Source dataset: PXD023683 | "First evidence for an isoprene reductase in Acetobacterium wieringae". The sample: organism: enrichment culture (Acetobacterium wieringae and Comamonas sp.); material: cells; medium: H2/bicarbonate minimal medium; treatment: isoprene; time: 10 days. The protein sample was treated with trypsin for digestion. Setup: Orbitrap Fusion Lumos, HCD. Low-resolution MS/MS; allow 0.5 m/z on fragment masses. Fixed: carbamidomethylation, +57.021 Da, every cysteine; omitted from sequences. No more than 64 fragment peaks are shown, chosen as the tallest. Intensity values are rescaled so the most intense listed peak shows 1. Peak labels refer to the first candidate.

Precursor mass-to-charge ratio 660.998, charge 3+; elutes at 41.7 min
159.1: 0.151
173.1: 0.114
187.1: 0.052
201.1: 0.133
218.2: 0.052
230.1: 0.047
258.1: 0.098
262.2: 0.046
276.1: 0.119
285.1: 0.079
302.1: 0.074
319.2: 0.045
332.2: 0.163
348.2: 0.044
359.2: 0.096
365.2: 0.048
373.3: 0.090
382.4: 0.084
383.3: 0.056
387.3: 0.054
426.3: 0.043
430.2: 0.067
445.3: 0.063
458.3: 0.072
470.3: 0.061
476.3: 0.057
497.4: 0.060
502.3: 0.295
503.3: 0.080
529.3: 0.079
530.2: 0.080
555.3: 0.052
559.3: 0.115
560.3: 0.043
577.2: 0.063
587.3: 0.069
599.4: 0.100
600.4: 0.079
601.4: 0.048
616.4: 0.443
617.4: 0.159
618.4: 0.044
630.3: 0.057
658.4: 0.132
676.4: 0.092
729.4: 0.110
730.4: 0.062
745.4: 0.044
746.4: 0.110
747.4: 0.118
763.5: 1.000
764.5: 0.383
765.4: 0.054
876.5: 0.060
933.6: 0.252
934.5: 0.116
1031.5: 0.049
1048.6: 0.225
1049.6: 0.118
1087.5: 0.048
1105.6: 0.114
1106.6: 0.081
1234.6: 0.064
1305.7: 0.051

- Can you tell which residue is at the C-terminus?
  Lysine, written K.

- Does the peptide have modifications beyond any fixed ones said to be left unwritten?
  No, none.

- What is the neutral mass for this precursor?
  Computed: 1979.972 Da. Method: (m/z − 1.00728) × 3.

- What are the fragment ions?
  218.2 -> y2 +AK, 332.2 -> y3 +N, 445.3 -> y4 +L, 502.3 -> y5 +G, 616.4 -> y6 +N, 763.5 -> y7 +F, 382.4 -> y7(2+), 876.5 -> y8 +I, 933.6 -> y9 +G, 1234.6 -> y11 +WD, 1305.7 -> y12 +A, 201.1 -> b2 +AE, 348.2 -> b3 +F, 476.3 -> b4 +Q, 577.2 -> b5 +T, 676.4 -> b6 +V, 747.4 -> b7 +A, 1105.6 -> b10 +WDG, 599.4 -> y6-17, 745.4 -> y7-18, 746.4 -> y7-17, 559.3 -> b5-18, 658.4 -> b6-18, 729.4 -> b7-18, 1087.5 -> b10-18, 173.1 -> a2, 1048.6 -> y10 or b9, 159.1 -> immonium W, 503.3 -> y5+i, 617.4 -> y6+i, 764.5 -> y7+i, 934.5 -> y9+i, 1106.6 -> b10+i

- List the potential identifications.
  AEFQTVAWDGIFNGLNAK - secure, 99%

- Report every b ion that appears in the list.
  b2, b3, b4, b5, b6, b7 and b10.

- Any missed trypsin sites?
  Zero missed sites.